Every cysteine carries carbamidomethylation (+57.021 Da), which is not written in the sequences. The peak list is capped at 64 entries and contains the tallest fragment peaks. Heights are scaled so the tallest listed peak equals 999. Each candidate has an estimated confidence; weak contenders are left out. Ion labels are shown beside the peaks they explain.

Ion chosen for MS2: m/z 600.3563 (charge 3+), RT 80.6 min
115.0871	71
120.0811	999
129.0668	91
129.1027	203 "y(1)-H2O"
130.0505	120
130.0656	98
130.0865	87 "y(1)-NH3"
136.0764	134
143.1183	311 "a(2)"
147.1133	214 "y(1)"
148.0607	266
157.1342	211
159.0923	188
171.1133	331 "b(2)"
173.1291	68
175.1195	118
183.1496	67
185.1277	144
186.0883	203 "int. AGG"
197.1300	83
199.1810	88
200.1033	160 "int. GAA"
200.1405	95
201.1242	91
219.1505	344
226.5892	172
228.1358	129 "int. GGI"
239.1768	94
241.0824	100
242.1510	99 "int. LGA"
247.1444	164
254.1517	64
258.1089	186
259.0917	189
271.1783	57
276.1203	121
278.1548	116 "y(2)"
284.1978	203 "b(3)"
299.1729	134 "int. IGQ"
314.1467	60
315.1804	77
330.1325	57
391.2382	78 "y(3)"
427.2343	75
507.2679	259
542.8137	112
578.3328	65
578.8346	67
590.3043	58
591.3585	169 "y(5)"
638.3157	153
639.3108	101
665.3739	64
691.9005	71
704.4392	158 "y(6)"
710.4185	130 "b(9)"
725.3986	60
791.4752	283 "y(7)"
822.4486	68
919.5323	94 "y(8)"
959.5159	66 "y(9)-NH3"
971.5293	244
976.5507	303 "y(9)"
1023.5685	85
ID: VAILGAAGGIGQSLSLLMK
Reliability: confident
Modified residues: none | Monoisotopic mass: 1798.0386 Da | Mass error: +4.7 ppm | Explained intensity: 36% | Bonds covered: 11 of 18 | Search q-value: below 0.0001 | Neutral mass: 1798.047 Da

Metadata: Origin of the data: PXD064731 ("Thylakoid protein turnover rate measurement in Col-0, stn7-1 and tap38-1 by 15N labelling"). This one is from Arabidopsis thaliana. Thylakoid proteins reduced (TCEP), alkylated (iodoacetamide), trypsin in-solution digest, C18 desalting; nano-LC (Ultimate 3000, PepMap C18) on Orbitrap Exploris 240 with a long acetonitrile gradient; 15N metabolic labelling for turnover. Recorded for this sample: strain: Col-0; genotype: wild type; treatment: 15N metabolic labelling. Proteolysis was carried out with trypsin. Instrument used: Orbitrap Exploris 240. Fragmentation used: HCD.